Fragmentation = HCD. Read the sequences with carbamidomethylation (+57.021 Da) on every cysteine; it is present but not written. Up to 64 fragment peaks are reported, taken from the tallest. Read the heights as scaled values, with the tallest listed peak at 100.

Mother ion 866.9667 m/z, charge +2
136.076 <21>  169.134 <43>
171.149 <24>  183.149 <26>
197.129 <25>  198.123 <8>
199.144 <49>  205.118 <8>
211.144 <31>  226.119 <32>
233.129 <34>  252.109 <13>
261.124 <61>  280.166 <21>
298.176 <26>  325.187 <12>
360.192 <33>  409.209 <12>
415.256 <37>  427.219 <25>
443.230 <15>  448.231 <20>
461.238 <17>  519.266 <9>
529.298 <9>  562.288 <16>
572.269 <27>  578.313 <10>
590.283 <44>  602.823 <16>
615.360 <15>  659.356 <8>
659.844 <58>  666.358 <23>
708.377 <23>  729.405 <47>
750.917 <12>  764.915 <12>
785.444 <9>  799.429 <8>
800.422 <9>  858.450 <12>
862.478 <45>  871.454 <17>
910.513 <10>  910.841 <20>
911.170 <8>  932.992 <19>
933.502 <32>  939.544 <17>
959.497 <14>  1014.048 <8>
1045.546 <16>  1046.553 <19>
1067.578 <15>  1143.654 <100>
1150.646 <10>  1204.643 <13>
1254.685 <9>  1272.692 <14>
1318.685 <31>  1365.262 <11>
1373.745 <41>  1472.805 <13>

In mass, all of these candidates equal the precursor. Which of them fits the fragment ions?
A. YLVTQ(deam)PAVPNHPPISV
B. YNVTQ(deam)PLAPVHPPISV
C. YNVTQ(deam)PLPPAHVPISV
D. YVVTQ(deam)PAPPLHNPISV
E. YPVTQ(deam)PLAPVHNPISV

Chosen: E (YPVTQ(deam)PLAPVHNPISV).

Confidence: firm
Peak annotations: y11 at 1143.654, b2 at 261.124, b12++ at 659.844, y8 at 862.478, b5 at 590.283, int. PV-CO at 169.134, y13 at 1373.745, y4 at 415.256, a2 at 233.129, b3 at 360.192, int. PL at 211.144, b12 at 1318.685, b5-H2O at 572.269, int. PL-CO at 183.149, int. PVT at 298.176, int. PV at 197.129, int. PVTQ(deam) at 427.219, b13++ at 708.377, y6 at 666.358, int. PVT-H2O at 280.166, imm(Y) at 136.076, int. PVHN at 448.231, b4 at 461.238, b8 at 871.454, a5 at 562.288, b11++ at 602.823, int. PLAPVH at 615.360, b4-H2O at 443.230, b10 at 1067.578, y12 at 1272.692, b11 at 1204.643, int. HN at 252.109, y14 at 1472.805, b14++ at 764.915, int. NPI at 325.187, parent-NH3++ at 858.450, b7 at 800.422, y15++ at 785.444, y5 at 529.298, y12-H2O at 1254.685, b15-H2O++ at 799.429, y2 at 205.118